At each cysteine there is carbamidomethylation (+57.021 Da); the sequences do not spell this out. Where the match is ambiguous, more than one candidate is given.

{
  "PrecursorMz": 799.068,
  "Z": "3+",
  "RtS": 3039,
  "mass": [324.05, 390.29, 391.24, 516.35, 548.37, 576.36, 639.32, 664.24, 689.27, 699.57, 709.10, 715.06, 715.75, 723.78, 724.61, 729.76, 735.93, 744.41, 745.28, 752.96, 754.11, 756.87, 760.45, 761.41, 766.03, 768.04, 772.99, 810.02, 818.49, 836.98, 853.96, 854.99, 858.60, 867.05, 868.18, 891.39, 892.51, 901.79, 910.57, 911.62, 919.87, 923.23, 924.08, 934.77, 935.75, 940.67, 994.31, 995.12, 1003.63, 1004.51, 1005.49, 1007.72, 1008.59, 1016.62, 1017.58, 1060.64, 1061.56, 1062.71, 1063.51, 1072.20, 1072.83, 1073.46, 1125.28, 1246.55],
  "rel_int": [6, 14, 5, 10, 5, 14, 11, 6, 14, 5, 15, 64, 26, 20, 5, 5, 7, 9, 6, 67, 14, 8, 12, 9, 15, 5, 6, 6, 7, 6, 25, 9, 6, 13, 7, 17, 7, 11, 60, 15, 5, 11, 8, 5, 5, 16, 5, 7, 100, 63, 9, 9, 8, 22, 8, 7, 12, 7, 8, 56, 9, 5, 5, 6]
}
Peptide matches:
* (+26)-LLHWISDNRETEDEDQLKK (confidence 85%)
Calculated mass: 2394.1816 Da
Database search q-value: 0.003
Protein: Uncharacterized protein (TCDM_06825, V5BFQ6)
Location: 197-215
Species: Trypanosoma cruzi
Precursor neutral mass: 2394.182 Da
Order not shown by the fragments: L1-L2, S6-D7, N8-D13, E14-D15, Q16-K18
Peak assignments: 1003.63 [y16++], 752.96 [y12++], 715.06 [y17+++], 910.57 [y15++], 1072.20 [y17++], 853.96 [y14++], 891.39 [b7], 940.67 [b15++], 390.29 [b3], 576.36 [b4], 760.45 [y6], 516.35 [y4], 818.49 [b13++], 892.51 [b7 iso1], 391.24 [b3 iso1], 548.37 [a4], 1125.28 [b18++]

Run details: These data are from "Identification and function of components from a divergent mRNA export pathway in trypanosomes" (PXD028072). Sample origin: Trypanosoma cruzi Dm28c. Sample details: strain: Dm28c; treatment: pull-down bait TcSub2. Enzyme: trypsin. Spectrometer: LTQ Orbitrap XL ETD. Fragment tolerance: 0.5 m/z.